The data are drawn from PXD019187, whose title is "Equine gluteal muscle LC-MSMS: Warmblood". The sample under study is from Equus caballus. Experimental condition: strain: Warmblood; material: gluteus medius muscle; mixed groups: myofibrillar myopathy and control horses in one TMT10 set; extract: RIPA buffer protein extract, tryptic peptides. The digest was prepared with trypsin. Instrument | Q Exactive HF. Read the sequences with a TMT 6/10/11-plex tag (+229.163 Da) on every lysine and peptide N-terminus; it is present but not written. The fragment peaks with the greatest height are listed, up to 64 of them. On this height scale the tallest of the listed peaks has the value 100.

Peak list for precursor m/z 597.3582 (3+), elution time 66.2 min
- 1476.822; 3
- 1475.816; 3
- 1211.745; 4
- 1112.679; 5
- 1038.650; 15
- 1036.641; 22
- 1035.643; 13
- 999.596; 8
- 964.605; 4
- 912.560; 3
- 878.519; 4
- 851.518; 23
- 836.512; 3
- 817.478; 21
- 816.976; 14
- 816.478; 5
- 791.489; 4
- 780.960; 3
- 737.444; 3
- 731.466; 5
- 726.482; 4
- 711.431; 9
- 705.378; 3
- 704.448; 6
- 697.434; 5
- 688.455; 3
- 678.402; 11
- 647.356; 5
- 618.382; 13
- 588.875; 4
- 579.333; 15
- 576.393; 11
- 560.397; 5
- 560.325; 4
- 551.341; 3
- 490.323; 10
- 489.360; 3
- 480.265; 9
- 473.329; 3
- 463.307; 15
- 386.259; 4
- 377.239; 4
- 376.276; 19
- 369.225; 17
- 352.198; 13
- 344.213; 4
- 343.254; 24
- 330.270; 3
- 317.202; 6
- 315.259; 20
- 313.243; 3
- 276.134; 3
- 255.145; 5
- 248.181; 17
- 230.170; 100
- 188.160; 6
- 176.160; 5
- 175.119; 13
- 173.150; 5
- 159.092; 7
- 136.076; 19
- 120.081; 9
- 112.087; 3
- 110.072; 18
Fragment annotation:
m/z 112.087: immonium R-NH3
m/z 136.076: immonium Y
m/z 159.092: immonium W
m/z 175.119: y1
m/z 230.170: cleaved tag
m/z 255.145: y2-NH3
m/z 317.202: b1
m/z 352.198: y3-NH3
m/z 369.225: y3
m/z 480.265: b2
m/z 551.341: a3
m/z 579.333: b3
m/z 678.402: b4
m/z 711.431: b8++
m/z 726.482: y4
m/z 737.444: y10++
m/z 791.489: b5
m/z 878.519: b6
m/z 912.560: y5
m/z 999.596: y6
m/z 1112.679: y7
m/z 1211.745: y8
Potential peptides: {"SYVVLSWKPPR": 0.99}
Mods: only the fixed ones | Chemical formula: C80[13C]8H138N18[15N]2O19 | Theoretical neutral mass: 1789.0656 Da | Explained intensity: 42% | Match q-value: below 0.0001 | From protein: Myomesin-1 (MYOM1, A0A9L0SLX0) | Protein positions: 661-671 | Precursor neutral mass: 1789.053 Da | Order not fixed by the main ion series: none